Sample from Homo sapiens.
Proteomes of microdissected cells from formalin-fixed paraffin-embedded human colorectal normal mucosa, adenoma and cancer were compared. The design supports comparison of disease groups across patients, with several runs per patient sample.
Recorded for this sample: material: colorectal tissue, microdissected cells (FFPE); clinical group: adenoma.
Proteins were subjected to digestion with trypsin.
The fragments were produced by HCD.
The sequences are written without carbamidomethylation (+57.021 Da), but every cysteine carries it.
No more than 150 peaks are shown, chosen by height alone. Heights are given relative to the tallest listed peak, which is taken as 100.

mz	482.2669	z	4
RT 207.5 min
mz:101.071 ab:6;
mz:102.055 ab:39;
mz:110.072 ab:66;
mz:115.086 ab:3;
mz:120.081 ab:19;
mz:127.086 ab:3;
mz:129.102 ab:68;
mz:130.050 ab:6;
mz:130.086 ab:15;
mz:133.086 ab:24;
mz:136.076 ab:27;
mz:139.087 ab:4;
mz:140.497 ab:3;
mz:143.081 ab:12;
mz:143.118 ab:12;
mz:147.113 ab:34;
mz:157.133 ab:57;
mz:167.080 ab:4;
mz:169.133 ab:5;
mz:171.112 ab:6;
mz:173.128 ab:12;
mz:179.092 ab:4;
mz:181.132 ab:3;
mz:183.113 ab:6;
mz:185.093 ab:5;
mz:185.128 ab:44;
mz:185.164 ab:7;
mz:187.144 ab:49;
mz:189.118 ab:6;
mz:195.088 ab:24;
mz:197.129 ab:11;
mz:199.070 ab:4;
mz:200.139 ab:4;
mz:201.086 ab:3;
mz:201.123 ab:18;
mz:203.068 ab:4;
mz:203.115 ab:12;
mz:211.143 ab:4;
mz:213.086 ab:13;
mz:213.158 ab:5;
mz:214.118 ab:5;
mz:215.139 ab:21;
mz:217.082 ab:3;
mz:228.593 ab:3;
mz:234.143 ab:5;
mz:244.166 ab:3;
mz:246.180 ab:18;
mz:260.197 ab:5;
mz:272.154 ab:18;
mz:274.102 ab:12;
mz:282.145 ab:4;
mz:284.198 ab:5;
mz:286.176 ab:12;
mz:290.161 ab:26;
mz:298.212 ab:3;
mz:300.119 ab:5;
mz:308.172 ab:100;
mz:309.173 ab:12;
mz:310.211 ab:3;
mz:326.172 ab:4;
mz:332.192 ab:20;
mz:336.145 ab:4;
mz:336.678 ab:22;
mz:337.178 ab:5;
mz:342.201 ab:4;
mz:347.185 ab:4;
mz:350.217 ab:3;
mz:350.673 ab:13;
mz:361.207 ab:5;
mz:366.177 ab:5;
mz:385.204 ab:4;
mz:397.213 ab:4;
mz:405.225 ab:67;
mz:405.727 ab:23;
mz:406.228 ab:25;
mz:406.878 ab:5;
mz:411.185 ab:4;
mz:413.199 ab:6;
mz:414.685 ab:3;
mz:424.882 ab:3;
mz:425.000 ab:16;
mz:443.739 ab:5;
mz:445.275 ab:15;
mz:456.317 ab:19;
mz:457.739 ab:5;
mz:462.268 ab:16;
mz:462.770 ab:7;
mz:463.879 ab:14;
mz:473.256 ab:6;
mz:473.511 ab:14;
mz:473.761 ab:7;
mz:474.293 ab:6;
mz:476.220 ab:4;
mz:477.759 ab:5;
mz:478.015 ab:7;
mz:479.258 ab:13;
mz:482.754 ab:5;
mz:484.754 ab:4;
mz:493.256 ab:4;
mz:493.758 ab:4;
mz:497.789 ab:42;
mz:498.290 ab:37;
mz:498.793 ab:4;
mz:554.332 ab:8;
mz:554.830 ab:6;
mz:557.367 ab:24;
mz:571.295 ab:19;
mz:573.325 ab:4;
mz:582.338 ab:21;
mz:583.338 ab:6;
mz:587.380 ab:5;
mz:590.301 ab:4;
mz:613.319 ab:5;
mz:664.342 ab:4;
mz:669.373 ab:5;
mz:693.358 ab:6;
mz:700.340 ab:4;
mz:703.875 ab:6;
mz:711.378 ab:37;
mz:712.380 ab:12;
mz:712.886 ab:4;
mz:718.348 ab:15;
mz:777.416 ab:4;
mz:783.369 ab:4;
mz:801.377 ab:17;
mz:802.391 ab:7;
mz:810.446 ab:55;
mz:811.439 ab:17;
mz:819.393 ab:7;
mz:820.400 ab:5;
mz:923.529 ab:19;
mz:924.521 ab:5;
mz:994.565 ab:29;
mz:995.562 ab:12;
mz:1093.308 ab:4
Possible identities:
1. HGLPPSETIAIVEHINAK | 99%
Modifications: none | Calculated mass: 1925.0371 Da | Precursor mass error: +0.7 ppm | Bond coverage: 14 of 17 | Protein: Pyridoxal phosphate homeostasis protein (PLPBP, O94903) | Position in protein: 154-171 | Species: Homo sapiens | Order not fixed by the main ion series: H1-G2, P5-S6, N16-A17
Peaks accounted for: 102.06 is imm(E) | 110.07 is imm(H) | 129.10 is y1-H2O | 130.09 is y1-NH3 | 143.12 is int GL-CO | 147.11 is y1 | 157.13 is int IA-CO | 167.08 is int PS-H2O | 171.11 is int GL | 185.09 is int PS | 185.13 is int IA | 185.16 is int IV-CO | 187.14 is int TI-CO | 195.09 is b2 | 197.13 is int TI-H2O | 199.07 is int SE-H2O | 200.14 is y2-H2O | 201.12 is y2-NH3 | 203.12 is b4++ | 211.14 is int LP | 213.16 is int IV | 215.14 is int TI | 217.08 is int SE | 282.15 is int PPS | 284.20 is int AIV | 286.18 is int TIA | 290.16 is b3-H2O | 298.21 is int IAI | 308.17 is b3 | 309.17 is b3 iso1 | 332.19 is y3 | 342.20 is int IVE | 347.19 is y6-H2O++ | 350.67 is b7-H2O++ | 366.18 is int VEH | 397.21 is y7-NH3++ | 405.23 is b4 | 406.23 is b4 iso1 | 411.19 is int PPSE | 445.28 is y4 | 457.74 is b9-H2O++ | 462.27 is y8++ | 462.77 is y8++ iso1 | 477.76 is precursor-H2O++++ | 478.02 is precursor-NH3++++ | 479.26 is int IVEH | 493.26 is b10-H2O++ | 493.76 is b10-H2O++ iso1 | 497.79 is y9++ | 498.29 is y9++ iso1 | 498.79 is y9++ iso2 | 554.33 is y10++ | 554.83 is y10++ iso1 | 571.30 is b6-H2O | 582.34 is y5 | 583.34 is y5 iso1 | 669.37 is y12++ | 693.36 is y6-H2O | 700.34 is b7-H2O | 711.38 is y6 | 712.38 is y6 iso1 | 718.35 is b7 | 810.45 is y7 | 819.39 is b8 | 820.40 is b8 iso1 | 923.53 is y8 | 994.57 is y9 | 995.56 is y9 iso1